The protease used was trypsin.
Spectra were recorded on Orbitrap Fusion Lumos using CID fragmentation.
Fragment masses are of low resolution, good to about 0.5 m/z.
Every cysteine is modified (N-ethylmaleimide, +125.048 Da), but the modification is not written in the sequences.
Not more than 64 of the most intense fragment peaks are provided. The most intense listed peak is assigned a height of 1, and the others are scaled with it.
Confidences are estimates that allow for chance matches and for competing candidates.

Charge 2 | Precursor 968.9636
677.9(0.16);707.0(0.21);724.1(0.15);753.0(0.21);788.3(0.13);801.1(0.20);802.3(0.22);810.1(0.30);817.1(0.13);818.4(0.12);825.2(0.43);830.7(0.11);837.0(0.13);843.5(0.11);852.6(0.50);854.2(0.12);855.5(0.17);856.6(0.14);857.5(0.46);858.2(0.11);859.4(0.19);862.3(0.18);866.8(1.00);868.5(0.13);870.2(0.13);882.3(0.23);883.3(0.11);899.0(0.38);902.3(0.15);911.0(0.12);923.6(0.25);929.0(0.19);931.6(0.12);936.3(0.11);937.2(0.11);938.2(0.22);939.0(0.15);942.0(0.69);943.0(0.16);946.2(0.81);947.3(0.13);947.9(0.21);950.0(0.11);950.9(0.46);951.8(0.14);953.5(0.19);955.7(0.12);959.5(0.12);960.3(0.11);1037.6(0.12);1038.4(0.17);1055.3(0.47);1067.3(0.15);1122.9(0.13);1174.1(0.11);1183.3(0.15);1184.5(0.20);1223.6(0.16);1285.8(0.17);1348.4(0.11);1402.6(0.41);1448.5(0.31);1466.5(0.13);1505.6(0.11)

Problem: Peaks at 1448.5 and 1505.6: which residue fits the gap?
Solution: The gap amounts to 57.1; the matching residue is glycine (G) at residue mass 57.0.

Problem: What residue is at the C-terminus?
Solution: W (tryptophan).

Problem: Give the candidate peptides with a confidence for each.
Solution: SQVGYHQVGVETYGGGIW, 0.99

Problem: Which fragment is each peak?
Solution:
b17++: 866.8
y8 or b8-NH3: 882.3
y10: 1038.4
b10: 1055.3
b11: 1184.5
y13: 1402.6
b13: 1448.5
b14: 1505.6

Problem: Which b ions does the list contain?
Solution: b10, b11, b13, b14 and b17.